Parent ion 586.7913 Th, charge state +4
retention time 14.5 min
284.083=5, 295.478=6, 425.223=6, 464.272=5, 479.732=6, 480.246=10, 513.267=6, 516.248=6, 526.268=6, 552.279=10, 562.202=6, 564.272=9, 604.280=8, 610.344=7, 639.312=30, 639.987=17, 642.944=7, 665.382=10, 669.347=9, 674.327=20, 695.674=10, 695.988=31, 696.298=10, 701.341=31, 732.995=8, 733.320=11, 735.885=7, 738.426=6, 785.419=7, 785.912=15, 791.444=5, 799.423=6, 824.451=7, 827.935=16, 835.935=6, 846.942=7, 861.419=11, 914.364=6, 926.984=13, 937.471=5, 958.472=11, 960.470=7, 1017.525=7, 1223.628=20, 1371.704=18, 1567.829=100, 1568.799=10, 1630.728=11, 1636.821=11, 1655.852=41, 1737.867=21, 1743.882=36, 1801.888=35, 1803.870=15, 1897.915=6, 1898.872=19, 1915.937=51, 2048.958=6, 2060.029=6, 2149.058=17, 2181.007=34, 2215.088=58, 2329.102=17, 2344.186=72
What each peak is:
604.280  y4
733.320  y5
861.419  y6
958.472  y7
479.732  y7²⁺
1371.704  y11
735.885  y12²⁺
1567.829  y13
827.935  y14²⁺
552.279  y14³⁺
1801.888  y15
1915.937  y16
639.312  y16³⁺
701.341  y17³⁺
1636.821  y14-H2O
1897.915  y16-H2O
1898.872  y16-NH3
2181.007  b18-NH3
Peptide matches:
* IEWNM(+15.99)SPVGRVTPKEWRDQ (0.95)
Chemical formula: C103H158N30O31S
Precursor mass error: -2.9 ppm
Backbone bonds with an ion: 11 of 18

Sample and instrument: This sample is of Mus musculus origin. Enzyme: none (no digestion step). MS/MS acquired on timsTOF Pro.